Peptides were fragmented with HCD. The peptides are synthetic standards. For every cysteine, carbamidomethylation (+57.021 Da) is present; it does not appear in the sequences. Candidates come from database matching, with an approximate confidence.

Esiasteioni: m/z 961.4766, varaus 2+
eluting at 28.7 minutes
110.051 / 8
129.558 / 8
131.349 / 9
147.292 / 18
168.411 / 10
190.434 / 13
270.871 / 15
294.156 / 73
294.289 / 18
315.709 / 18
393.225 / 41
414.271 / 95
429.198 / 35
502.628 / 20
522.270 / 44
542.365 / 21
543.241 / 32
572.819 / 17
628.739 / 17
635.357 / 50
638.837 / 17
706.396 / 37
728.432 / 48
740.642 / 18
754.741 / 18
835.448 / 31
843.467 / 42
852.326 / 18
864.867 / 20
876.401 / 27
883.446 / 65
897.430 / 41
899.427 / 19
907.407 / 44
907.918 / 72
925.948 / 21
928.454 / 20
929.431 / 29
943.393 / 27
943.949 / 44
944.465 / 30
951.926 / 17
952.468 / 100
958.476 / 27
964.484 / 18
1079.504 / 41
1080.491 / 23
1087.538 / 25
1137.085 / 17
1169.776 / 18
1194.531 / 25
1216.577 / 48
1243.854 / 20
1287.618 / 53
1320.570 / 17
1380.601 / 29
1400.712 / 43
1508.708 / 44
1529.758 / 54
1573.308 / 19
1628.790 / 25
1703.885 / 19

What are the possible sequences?
GVHVELAEEDDGEKPGLK
Assignment confidence: 99%

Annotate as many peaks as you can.
414.271 (y4); 542.365 (y5); 728.432 (y7); 843.467 (y8); 958.476 (y9); 1087.538 (y10); 1216.577 (y11); 1287.618 (y12); 1400.712 (y13); 1529.758 (y14); 1628.790 (y15); 883.446 (y16++); 294.156 (b3); 393.225 (b4); 522.270 (b5); 635.357 (b6); 706.396 (b7); 835.448 (b8); 964.484 (b9); 1079.504 (b10); 1194.531 (b11); 1380.601 (b13); 1508.708 (b14); 952.468 (p-H2O++)

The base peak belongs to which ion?
The peak at m/z 952.468 is p-H2O++: the whole peptide after loss of water.